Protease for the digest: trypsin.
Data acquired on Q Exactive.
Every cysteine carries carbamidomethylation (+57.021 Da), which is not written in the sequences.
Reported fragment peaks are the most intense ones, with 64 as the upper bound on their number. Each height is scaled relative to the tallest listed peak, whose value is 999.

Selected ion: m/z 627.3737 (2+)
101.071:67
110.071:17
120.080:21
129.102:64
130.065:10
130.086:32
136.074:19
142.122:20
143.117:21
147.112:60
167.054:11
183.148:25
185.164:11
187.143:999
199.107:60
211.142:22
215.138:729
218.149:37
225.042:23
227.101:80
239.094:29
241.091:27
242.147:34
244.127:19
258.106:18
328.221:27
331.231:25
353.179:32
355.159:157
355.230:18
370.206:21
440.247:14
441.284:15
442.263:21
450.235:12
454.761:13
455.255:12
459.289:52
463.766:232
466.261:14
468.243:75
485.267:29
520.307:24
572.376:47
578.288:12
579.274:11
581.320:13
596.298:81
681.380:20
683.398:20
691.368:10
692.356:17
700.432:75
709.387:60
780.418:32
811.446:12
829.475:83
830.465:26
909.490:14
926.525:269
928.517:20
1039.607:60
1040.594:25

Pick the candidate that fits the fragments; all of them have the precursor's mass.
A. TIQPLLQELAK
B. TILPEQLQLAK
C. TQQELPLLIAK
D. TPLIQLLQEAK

B; TILPEQLQLAK.

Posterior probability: 99%
Fragment ions: 187.143 a2 | 215.138 b2 | 926.525 y8 | 463.766 y8 2+ | 355.159 PEQ internal | 829.475 y7 | 596.298 PEQLQ internal | 227.101 PE internal | 468.243 LPEQ internal | 700.432 y6 | 101.071 immonium Q | 129.102 y1-H2O | 709.387 PEQLQL internal | 1039.607 y9 | 147.112 y1 | 199.107 PE-CO internal | 459.289 y4 | 572.376 y5 | 218.149 y2 | 242.147 QL internal | 130.086 y1-NH3 | 328.221 b3 | 331.231 y3 | 183.148 LP-CO internal | 520.307 y9 2+ | 211.142 LP internal | 442.263 y4-NH3 | 370.206 QLQ internal | 258.106 EQ internal | 355.230 LQL internal | 909.490 y8-NH3 | 454.761 y8-H2O 2+ | 455.255 y8-NH3 2+